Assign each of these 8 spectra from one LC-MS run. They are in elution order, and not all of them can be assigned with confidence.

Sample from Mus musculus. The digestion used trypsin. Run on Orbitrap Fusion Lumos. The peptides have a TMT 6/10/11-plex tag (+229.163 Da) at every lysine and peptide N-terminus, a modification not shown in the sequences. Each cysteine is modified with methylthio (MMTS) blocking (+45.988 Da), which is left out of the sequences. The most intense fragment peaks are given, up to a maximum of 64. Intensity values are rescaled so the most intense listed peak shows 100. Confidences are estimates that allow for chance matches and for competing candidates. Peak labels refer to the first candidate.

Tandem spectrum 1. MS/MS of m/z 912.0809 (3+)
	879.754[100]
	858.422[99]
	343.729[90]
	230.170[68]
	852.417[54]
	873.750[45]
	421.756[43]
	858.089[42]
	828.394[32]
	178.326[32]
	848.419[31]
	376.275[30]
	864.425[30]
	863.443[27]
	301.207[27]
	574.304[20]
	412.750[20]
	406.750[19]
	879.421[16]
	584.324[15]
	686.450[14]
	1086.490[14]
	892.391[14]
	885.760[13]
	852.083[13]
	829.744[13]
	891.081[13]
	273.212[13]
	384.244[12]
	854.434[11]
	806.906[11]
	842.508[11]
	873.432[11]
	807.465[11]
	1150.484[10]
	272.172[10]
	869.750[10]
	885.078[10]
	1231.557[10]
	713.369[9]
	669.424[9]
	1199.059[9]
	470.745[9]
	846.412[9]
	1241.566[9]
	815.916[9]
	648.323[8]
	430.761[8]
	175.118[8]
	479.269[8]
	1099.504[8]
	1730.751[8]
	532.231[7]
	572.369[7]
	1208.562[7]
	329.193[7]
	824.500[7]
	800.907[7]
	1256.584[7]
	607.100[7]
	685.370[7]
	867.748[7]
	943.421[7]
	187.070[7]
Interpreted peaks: 376.275 y1 +K, 686.450 y4 +PGR, 343.729 y4(2+), 470.745 y6(2+) +SS(+79.97), 301.207 b1 +A, 648.323 b4 +M(+15.99)AE, 892.391 b6 +ED, 1150.484 b9 +NGS, 572.369 y3-NH3, 669.424 y4-NH3, 842.508 y6-H3PO4, 421.756 y6-H3PO4(2+), 479.269 y7-H3PO4(2+), 815.916 y14-H3PO4(2+), 384.244 b2-CH4SO, 584.324 b4-CH4SO, 713.369 b5-CH4SO, 828.394 b6-CH4SO, 1086.490 b9-CH4SO, 1730.751 b15-CH4SO, 273.212 a1, 879.421 precursor-H3PO4(3+), 230.170 intact tag
ID: AM(+15.99)AEEDNGSIGEETDSS(+79.97)PGRK
Confidence: likely, 75%
Other contenders: AM(+15.99)AEEDNGSIGEETDS(+79.97)SPGRK (long shot, 15%)
The doubt is over which residue is modified.
Neutral mass: 2733.221 Da

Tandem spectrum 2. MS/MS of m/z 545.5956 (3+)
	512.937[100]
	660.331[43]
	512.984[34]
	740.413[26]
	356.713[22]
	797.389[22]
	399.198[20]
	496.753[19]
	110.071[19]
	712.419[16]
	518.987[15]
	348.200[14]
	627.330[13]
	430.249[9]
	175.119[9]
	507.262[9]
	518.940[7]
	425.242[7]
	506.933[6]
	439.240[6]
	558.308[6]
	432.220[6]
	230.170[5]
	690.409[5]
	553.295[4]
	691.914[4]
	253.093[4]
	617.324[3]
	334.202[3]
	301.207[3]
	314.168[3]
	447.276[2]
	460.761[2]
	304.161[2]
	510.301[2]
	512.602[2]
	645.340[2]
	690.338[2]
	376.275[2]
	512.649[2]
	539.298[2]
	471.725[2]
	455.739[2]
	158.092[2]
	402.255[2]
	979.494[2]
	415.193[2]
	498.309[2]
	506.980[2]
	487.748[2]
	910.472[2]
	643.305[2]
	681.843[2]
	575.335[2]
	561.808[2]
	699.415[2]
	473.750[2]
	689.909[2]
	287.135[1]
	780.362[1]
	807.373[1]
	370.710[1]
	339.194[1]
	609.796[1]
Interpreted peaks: 175.119 y1 +R, 304.161 y2 +E, 432.220 y3 +Q, 660.331 y5 +DL, 797.389 y6 +H, 399.198 y6(2+), 910.472 y7 +L, 455.739 y7(2+), 301.207 b1 +A, 430.249 b2 +E, 558.308 b3 +Q, 158.092 y1-NH3, 287.135 y2-NH3, 415.193 y3-NH3, 643.305 y5-NH3, 780.362 y6-NH3, 979.494 y8-H3PO4, 627.330 b4-H3PO4, 740.413 b5-H3PO4, 439.240 b6-H3PO4(2+), 496.753 b7-H3PO4(2+), 553.295 b8-H3PO4(2+), 617.324 b9-H3PO4(2+), 681.843 b10-H3PO4(2+), 402.255 a2, 512.937 precursor-H3PO4(3+), 253.093 int. HD, 110.071 imm H, 230.170 intact tag
ID: AEQS(+79.97)LHDLQER
Confidence: near certain, 99%
Other contenders: none
Explained intensity: 65%
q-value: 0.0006
Neutral mass: 1633.765 Da

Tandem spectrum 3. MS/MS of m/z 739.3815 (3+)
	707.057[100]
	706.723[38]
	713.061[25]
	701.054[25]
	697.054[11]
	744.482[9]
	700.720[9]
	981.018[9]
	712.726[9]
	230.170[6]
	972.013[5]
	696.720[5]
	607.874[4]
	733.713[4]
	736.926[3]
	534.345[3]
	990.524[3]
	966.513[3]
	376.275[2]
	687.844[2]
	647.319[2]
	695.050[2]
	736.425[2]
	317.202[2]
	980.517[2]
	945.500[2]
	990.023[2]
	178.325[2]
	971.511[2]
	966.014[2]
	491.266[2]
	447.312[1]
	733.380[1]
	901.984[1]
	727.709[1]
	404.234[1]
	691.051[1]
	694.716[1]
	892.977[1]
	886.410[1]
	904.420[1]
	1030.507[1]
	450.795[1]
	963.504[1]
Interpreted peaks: 376.275 y1 +K, 447.312 y2 +A, 534.345 y3 +S, 744.482 y5 +PL, 450.795 y6(2+) +R, 607.874 y9(2+) +SLN, 736.425 y11(2+) +QE, 317.202 b1 +S, 404.234 b2 +S, 491.266 b3 +S, 647.319 b5-H3PO4, 904.420 b7-H3PO4, 687.844 b11-H3PO4(2+), 706.723 precursor-H3PO4(3+), 733.380 precursor-H2O(3+), 733.713 precursor-NH3(3+), 230.170 intact tag, 736.926 y11(2+) M+1
ID: SSSSS(+79.97)QESLNRPLSAK
Confidence: toss-up, 50%
Other contenders: SSSS(+79.97)SQESLNRPLSAK (toss-up, 45%)
The doubt is over which residue is modified.
Neutral mass: 2215.123 Da

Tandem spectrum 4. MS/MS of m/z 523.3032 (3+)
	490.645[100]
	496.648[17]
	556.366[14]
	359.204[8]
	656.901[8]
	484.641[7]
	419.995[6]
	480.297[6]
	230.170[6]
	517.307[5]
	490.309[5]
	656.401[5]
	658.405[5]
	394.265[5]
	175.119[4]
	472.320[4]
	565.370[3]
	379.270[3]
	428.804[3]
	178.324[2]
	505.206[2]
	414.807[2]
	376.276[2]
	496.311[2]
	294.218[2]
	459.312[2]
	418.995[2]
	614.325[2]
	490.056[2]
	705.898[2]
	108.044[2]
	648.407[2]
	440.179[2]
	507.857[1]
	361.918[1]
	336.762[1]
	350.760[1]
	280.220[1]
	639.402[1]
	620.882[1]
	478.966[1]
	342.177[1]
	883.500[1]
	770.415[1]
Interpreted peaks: 175.119 y1 +R, 359.204 y3 +PS, 294.218 b1(2+) +K, 350.760 b2(2+) +L, 379.270 b3(2+) +G, 428.804 b4(2+) +V, 472.320 b5(2+) +S, 342.177 y3-NH3, 614.325 y6-H3PO4, 770.415 y8-H3PO4, 883.500 y9-H3PO4, 556.366 b7-H3PO4(2+), 648.407 b9-H3PO4(2+), 490.645 precursor-H3PO4(3+), 230.170 intact tag
ID: KLGVSVS(+79.97)PSR
Confidence: near certain, 98%
Other contenders: none
Explained intensity: 60%
Neutral mass: 1566.888 Da

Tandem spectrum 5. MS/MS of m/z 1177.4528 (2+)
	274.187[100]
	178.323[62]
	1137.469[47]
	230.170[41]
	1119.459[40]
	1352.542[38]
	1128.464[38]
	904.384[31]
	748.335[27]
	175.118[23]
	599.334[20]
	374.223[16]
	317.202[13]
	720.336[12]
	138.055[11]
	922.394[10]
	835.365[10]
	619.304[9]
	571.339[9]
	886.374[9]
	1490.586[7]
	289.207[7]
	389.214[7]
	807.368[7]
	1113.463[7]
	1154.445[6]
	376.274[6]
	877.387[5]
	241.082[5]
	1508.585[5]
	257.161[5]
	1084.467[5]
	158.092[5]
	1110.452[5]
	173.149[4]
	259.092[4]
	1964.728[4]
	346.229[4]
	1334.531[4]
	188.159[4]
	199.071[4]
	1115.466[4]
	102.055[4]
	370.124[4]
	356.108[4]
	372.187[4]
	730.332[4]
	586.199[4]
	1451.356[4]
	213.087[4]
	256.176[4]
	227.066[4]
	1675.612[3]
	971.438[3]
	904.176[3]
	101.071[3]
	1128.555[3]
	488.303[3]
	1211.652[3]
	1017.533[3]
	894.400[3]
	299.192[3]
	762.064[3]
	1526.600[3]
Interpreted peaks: 175.118 y1 +R, 274.187 y2 +V, 389.214 y3 +D, 619.304 y5 +TE, 877.387 y7 +EE, 1154.445 y9 +CQ, 1352.542 y11 +PT, 317.202 b1 +S, 374.223 b2 +G, 599.334 b4 +PQ, 748.335 b5 +C, 835.365 b6 +S, 158.092 y1-NH3, 256.176 y2-H2O, 257.161 y2-NH3, 372.187 y3-NH3, 1334.531 y11-H2O, 904.384 b7-H3PO4, 1508.585 b12-H3PO4, 289.207 a1, 346.229 a2, 571.339 a4, 720.336 a5, 807.368 a6, 1128.464 precursor-H3PO4(2+), 241.082 int. EE-H2O, 259.092 int. EE, 101.071 imm Q, 102.055 imm E, 230.170 intact tag
ID: SGPQCSS(+79.97)PTCQEETEDVR
Confidence: very likely, 95%
Other contenders: none
Explained intensity: 62%
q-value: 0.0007
Neutral mass: 2352.891 Da

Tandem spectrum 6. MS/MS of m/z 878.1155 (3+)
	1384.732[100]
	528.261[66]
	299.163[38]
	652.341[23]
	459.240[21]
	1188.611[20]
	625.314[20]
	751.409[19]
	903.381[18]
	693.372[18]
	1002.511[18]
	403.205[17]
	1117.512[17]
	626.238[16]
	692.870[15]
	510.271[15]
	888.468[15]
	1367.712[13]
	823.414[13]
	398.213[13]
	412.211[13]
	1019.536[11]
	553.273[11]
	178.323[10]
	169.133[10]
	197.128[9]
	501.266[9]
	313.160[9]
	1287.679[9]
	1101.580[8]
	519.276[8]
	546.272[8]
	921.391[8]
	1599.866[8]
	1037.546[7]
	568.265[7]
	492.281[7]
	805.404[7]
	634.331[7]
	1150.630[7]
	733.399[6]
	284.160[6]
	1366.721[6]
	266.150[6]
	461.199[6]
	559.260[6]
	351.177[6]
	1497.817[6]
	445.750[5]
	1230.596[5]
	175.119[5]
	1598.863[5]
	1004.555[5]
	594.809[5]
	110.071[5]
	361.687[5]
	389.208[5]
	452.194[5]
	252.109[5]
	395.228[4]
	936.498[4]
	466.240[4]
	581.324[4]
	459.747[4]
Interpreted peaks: 175.119 y1 +R, 466.240 y4 +GSF, 553.273 y5 +S, 652.341 y6 +V, 751.409 y7 +V, 888.468 y8 +H, 1002.511 y9 +N, 1101.580 y10 +V, 1188.611 y11 +S, 594.809 y11(2+), 1287.679 y12 +V, 1384.732 y13 +P, 692.870 y13(2+), 1497.817 y14 +I, 1598.863 y15 +T, 459.240 b3 +GGD, 626.238 b4 +S(+79.97), 921.391 b7 +PPT, 634.331 y6-H2O, 733.399 y7-H2O, 1366.721 y13-H2O, 1367.712 y13-NH3, 528.261 b4-H3PO4, 625.314 b5-H3PO4, 823.414 b7-H3PO4, 903.381 b7-H2O, 936.498 b8-H3PO4, 1037.546 b9-H3PO4, 1117.512 b9-H2O, 1150.630 b10-H3PO4, 1230.596 b10-H2O, 169.133 int. PV-CO, 197.128 int. PV, 252.109 int. NH, 266.150 int. PVS-H2O, 284.160 int. PVS, 351.177 int. VNH, 110.071 imm H, 693.372 y13(2+) M+1, 1599.866 y15 M+1
ID: GGDS(+79.97)PPTITIPVSVNHVVSGSFR
Confidence: near certain, 99%
Other contenders: none
Explained intensity: 72%
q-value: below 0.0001
Neutral mass: 2631.325 Da

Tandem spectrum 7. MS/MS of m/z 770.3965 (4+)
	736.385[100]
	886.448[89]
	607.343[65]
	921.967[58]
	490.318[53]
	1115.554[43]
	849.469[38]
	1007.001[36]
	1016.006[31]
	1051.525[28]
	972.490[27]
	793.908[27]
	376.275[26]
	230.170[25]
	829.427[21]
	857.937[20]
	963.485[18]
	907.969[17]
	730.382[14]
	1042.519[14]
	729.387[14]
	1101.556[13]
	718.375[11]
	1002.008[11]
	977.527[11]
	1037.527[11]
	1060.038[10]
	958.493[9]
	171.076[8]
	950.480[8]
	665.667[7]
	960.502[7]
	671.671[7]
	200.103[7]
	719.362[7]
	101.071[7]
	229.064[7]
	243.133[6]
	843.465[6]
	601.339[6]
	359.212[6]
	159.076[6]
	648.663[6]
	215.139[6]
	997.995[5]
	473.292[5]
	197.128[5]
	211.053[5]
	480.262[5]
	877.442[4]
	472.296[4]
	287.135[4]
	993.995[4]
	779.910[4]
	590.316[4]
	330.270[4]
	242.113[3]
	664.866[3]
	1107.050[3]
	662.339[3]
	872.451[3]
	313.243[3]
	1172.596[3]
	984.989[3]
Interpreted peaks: 376.275 y1 +K, 490.318 y2 +N, 849.469 y5 +VEM, 977.527 y6 +Q, 359.212 b1 +E, 472.296 b2 +L, 601.339 b3 +E, 730.382 b4 +E, 843.465 b5 +I, 664.866 b9(2+), 729.387 b10(2+) +E, 793.908 b11(2+) +E, 829.427 b12(2+) +A, 857.937 b13(2+) +G, 886.448 b14(2+) +G, 921.967 b15(2+) +A, 972.490 b16(2+) +T, 1016.006 b17(2+) +S, 1051.525 b18(2+) +A, 1115.554 b19(2+) +Q, 473.292 y2-NH3, 960.502 y6-NH3, 480.262 y6-H2O(2+), 1002.008 y17-NH3(2+), 877.442 b14-H2O(2+), 963.485 b16-H2O(2+), 1007.001 b17-H2O(2+), 1042.519 b18-H2O(2+), 1107.050 b19-NH3(2+), 159.076 int. SA, 200.103 int. AQ, 215.139 int. LE-CO, 243.133 int. LE, 287.135 int. SAQ, 101.071 imm Q, 230.170 intact tag
ID: ELEEISERLEEAGGATSAQVEMNK
Confidence: near certain, 99%
Other contenders: none
Explained intensity: 67%
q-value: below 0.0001
Neutral mass: 3077.557 Da

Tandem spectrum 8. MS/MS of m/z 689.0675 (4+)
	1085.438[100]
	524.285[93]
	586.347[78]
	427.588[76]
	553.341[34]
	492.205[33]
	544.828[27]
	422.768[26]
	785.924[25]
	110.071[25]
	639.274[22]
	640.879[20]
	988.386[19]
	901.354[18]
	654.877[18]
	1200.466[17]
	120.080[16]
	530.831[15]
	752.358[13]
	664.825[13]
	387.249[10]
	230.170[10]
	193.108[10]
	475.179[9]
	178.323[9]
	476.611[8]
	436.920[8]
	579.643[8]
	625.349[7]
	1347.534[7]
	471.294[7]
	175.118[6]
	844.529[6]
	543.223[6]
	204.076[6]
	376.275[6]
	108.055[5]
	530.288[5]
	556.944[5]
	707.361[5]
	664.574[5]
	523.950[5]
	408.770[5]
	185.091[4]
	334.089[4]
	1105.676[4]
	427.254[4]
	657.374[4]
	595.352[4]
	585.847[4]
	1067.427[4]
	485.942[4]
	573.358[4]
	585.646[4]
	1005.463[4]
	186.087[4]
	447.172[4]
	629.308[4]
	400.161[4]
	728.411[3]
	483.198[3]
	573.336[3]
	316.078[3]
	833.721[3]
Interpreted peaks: 175.118 y1 +R, 492.205 y4 +PAC, 639.274 y5 +F, 752.358 y6 +L, 901.354 y7 +C, 988.386 y8 +S, 1085.438 y9 +P, 543.223 y9(2+), 1200.466 y10 +D, 1347.534 y11 +F, 387.249 b3(2+) +GKE, 844.529 b4 +A, 422.768 b4(2+), 471.294 b5(2+) +P, 544.828 b6(2+) +F, 556.944 b10(3+), 475.179 y4-NH3, 1067.427 y9-H2O, 586.347 b7-H3PO4(2+), 654.877 b8-H3PO4(2+), 728.411 b9-H3PO4(2+), 785.924 b10-H3PO4(2+), 664.574 precursor-H3PO4(4+), 185.091 int. PS, 316.078 int. PSC-H2O, 334.089 int. PSC, 400.161 int. HFD, 447.172 int. PSCL, 110.071 imm H, 120.080 imm F, 230.170 intact tag, 664.825 precursor-H3PO4(4+) M+1
ID: GKEAPFT(+79.97)HFDPSCLFPACR
Confidence: near certain, 99%
Other contenders: none
Explained intensity: 59%
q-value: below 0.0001
Neutral mass: 2752.241 Da